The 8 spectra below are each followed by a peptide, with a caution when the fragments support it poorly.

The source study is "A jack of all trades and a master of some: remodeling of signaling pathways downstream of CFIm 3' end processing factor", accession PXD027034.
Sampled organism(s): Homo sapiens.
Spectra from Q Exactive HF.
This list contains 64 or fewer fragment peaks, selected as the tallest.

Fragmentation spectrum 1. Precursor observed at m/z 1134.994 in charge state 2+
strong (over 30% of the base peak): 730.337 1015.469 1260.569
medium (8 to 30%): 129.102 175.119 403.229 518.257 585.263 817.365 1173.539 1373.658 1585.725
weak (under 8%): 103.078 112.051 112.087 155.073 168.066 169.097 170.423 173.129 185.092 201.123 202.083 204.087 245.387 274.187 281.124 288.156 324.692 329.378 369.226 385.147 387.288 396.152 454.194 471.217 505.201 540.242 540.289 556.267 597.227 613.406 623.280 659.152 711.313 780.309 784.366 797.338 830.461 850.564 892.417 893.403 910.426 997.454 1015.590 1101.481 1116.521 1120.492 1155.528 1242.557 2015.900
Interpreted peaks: none
Candidate sequences: unknown

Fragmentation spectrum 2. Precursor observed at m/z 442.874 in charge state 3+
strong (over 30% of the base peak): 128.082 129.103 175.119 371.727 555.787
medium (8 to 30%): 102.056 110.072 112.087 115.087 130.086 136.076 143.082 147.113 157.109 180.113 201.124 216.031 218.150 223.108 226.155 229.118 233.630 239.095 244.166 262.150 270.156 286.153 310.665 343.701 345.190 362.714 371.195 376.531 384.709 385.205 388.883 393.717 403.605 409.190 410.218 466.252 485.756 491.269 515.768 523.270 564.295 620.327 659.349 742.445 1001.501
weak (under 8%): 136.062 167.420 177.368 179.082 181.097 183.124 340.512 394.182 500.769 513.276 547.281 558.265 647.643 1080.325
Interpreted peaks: 175.119 is y1 +R | 466.252 is y4 +PGH | 233.630 is y4 2+ | 523.270 is y5 +G | 620.327 is y6 +P | 310.665 is y6 2+ | 409.190 is y11 3+ | 157.109 is y1-H2O | 515.768 is y10-H3PO4 2+ | 564.295 is y11-H3PO4 2+ | 181.097 is b2-H2O | 410.218 is precursor-H3PO4 3+ | 110.072 is immonium H | 112.087 is immonium R-NH3
Candidate sequences: {"TPGRQS(ph)PGPGHR": "98%"}

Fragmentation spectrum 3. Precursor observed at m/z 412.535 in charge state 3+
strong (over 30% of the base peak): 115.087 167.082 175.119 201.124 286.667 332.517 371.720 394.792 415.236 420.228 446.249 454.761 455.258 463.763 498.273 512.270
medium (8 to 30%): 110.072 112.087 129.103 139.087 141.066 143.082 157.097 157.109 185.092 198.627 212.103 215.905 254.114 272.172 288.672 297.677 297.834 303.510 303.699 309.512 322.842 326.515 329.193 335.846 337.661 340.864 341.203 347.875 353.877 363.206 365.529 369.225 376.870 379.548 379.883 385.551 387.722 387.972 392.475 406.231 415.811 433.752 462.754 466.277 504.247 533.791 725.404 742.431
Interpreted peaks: 175.119 is y1 +R | 742.431 is y6 | 371.720 is y6 2+ | 415.236 is y7 2+ +S | 463.763 is y8 2+ +P | 309.512 is y8 3+ | 143.082 is b2 +AA | 157.109 is y1-H2O | 725.404 is y6-NH3 | 363.206 is y6-NH3 2+ | 406.231 is y7-H2O 2+ | 454.761 is y8-H2O 2+ | 498.273 is y9-H3PO4 2+ | 533.791 is y10-H3PO4 2+ | 212.103 is b3-H3PO4 | 115.087 is a2 | 157.097 is PS-CO internal | 167.082 is PS-H2O internal | 185.092 is PS internal | 112.087 is immonium R-NH3
Candidate sequences: {"AAS(ph)PSPQSVRR": "95%"}

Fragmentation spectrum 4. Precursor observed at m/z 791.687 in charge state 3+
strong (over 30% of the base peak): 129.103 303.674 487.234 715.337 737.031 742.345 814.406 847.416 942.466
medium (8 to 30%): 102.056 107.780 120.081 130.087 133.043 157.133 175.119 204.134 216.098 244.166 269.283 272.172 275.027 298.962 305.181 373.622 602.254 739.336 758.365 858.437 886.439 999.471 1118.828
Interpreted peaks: none
Candidate sequences: no reliable match

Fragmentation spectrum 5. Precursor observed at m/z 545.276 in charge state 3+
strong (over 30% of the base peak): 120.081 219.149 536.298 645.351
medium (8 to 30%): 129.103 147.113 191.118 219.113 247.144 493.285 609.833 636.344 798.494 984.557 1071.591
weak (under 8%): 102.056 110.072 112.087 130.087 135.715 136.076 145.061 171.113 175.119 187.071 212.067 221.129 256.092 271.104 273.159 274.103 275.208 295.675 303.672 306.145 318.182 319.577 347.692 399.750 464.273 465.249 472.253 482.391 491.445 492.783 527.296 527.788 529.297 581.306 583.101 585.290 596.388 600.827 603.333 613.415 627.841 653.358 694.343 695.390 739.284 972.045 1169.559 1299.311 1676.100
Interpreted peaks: 147.113 is y1 +K | 275.208 is y2 +K | 1169.559 is y10 | 585.290 is y10 2+ | 694.343 is y12 2+ +AF | 247.144 is b2 +FV | 318.182 is b3 +A | 465.249 is b4 +F | 129.103 is y1-H2O | 130.087 is y1-NH3 | 613.415 is y5-H3PO4 | 798.494 is y7-H3PO4 | 399.750 is y7-H3PO4 2+ | 464.273 is y8-H3PO4 2+ | 984.557 is y9-H3PO4 | 492.783 is y9-H3PO4 2+ | 1071.591 is y10-H3PO4 | 536.298 is y10-H3PO4 2+ | 609.833 is y11-H3PO4 2+ | 645.351 is y12-H3PO4 2+ | 219.149 is a2 | 145.061 is SG internal | 171.113 is VA internal | 187.071 is GE internal | 191.118 is AF-CO internal | 219.113 is AF internal | 256.092 is SGE-H2O internal | 274.103 is SGE internal | 306.145 is AFS internal | 102.056 is immonium E | 112.087 is immonium R-NH3 | 120.081 is immonium F | 493.285 is y9-H3PO4 2+ isotope
Candidate sequences: {"FVAFSGEGQS(ph)LRKK": "99%"}

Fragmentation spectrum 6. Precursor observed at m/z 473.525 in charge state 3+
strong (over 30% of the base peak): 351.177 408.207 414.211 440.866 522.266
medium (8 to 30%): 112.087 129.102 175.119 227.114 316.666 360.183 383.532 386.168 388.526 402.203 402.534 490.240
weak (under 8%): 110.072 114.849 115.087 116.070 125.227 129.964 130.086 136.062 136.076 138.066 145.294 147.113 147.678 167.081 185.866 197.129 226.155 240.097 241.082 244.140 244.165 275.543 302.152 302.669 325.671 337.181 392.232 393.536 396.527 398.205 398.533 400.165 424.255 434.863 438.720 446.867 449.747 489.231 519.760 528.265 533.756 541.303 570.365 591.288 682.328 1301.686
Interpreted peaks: 175.119 is y1 +R | 522.266 is y4 +PYS | 244.140 is b2 +SR | 591.288 is y5-H3PO4 | 227.114 is b2-NH3 | 316.666 is b5-H3PO4 2+ | 400.165 is b6-H3PO4 2+ | 440.866 is precursor-H3PO4 3+ | 112.087 is immonium R-NH3 | 136.076 is immonium Y
Candidate sequences: {"SRYS(ph)RS(ph)PYSR": "60%", "SRY(ph)SRS(ph)PYSR": "15%", "S(ph)RYSRS(ph)PYSR": "5%"}
The site of the modification is ambiguous.

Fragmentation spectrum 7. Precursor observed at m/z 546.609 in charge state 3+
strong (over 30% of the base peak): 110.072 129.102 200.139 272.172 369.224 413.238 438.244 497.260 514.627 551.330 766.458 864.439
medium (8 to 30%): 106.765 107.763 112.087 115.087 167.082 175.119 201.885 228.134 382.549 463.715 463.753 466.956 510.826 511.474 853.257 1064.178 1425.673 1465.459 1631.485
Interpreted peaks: none
Candidate sequences: not identified

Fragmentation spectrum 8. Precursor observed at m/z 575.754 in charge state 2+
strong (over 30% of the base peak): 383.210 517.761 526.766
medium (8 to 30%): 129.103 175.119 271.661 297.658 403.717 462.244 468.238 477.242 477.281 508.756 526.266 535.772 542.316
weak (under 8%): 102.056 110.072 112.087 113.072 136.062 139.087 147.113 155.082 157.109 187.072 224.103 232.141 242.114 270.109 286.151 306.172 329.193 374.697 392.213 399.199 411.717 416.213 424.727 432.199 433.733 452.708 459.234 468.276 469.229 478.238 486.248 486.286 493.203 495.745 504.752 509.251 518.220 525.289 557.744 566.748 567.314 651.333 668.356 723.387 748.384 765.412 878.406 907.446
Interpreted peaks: 175.119 is y1 +R | 232.141 is y2 +G | 542.316 is y5 +PGR | 271.661 is y5 2+ | 432.199 is y8 2+ +PGS(ph) | 187.072 is b2 +EG | 157.109 is y1-H2O | 525.289 is y5-NH3 | 306.172 is y6-H3PO4 2+ | 668.356 is y7-H3PO4 | 765.412 is y8-H3PO4 | 383.210 is y8-H3PO4 2+ | 433.733 is y9-H3PO4 2+ | 462.244 is y10-H3PO4 2+ | 270.109 is b3-H2O | 878.406 is b10-H3PO4 | 102.056 is a1 | 526.766 is precursor-H3PO4 2+ | 566.748 is precursor-H2O 2+ | 155.082 is PG internal | 112.087 is immonium R-NH3
Candidate sequences: {"EGTPGS(ph)PGRGR": "99%"}